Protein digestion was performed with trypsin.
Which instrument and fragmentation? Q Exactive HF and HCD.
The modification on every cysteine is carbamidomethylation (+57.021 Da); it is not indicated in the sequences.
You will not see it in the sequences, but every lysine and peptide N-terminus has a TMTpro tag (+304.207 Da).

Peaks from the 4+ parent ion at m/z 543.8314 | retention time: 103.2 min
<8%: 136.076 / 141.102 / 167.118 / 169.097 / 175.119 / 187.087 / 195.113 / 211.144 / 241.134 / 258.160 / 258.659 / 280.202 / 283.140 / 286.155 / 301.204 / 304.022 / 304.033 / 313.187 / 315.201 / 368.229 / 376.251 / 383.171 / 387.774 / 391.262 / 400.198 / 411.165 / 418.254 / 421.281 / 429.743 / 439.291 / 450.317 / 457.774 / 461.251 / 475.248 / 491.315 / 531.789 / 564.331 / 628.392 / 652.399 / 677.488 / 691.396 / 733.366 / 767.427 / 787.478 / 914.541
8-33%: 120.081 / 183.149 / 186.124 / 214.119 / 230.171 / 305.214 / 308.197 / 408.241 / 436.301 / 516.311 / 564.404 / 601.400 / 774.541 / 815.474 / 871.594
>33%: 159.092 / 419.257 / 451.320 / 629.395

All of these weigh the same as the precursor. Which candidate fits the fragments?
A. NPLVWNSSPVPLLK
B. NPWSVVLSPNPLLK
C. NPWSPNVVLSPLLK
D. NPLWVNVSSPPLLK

Answer D: NPLWVNVSSPPLLK. The counts of b and y ions that match are 9 for A, 7 for B, 7 for C and 12 for D.

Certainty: very strong
Peak annotations:
m/z 159.09: imm W
m/z 167.12: internal PP-CO
m/z 183.15: internal PL-CO
m/z 186.12: internal VN-CO
m/z 195.11: internal PP
m/z 211.14: internal PL
m/z 214.12: internal VN
m/z 258.16: internal WV-CO
m/z 286.16: internal WV
m/z 305.21: whole tag
m/z 308.20: internal PPL
m/z 313.19: internal VNV
m/z 387.77: y4^2
m/z 391.26: a1
m/z 400.20: internal WVN
m/z 419.26: b1
m/z 421.28: internal PPLL
m/z 436.30: y5^2
m/z 451.32: y1
m/z 516.31: b2
m/z 564.40: y2
m/z 601.40: a3
m/z 629.40: b3
m/z 677.49: y3
m/z 774.54: y4
m/z 787.48: a4
m/z 815.47: b4
m/z 871.59: y5
m/z 914.54: b5